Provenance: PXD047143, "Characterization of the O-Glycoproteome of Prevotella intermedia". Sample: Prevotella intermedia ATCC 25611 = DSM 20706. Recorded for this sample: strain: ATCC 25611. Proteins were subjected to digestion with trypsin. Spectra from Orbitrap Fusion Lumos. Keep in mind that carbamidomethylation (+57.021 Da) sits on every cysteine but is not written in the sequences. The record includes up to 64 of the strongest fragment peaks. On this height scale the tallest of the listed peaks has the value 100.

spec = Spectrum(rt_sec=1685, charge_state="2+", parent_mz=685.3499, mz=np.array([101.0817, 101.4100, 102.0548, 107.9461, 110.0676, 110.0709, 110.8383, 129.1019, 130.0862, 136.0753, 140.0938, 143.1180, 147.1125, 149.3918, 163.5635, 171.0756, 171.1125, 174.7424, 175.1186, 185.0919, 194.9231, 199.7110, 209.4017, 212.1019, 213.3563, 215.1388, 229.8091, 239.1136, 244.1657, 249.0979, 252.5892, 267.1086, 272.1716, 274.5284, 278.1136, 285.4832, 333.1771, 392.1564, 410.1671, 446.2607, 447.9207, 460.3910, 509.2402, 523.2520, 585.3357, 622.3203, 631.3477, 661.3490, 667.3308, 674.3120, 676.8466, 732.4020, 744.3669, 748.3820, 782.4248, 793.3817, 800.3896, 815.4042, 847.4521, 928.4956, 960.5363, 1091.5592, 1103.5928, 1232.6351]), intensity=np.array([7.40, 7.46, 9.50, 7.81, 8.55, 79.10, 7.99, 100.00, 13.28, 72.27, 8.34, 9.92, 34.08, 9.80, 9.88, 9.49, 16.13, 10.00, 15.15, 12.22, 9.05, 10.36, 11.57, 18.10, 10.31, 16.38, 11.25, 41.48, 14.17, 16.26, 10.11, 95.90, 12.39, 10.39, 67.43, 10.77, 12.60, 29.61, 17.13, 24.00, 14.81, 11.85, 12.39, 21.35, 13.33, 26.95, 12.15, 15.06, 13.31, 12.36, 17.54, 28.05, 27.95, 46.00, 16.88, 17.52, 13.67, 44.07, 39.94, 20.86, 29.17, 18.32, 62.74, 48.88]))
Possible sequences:
  HEE[+14.0157]LVSTNLGEK 90%
Calculated mass: 1368.6885 Da; Error: -2.4 ppm; Matched intensity: 53%; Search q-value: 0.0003; Neutral mass: 1368.685 Da; Stretches of unproven order: T7-N8, G10-E11
Fragment assignments: 102.0548 is immonium E, 110.0709 is immonium H, 129.1019 is y1-18, 130.0862 is y1-17, 143.1180 is internal LG-28, 147.1125 is y1, 171.1125 is internal LG, 239.1136 is a2, 249.0979 is b2-18, 267.1086 is b2, 333.1771 is y3, 392.1564 is b3-18, 410.1671 is b3, 446.2607 is y4, 523.2520 is b4, 622.3203 is b5, 661.3490 is y6, 748.3820 is y7, 847.4521 is y8, 960.5363 is y9, 1103.5928 is y10, 1232.6351 is y11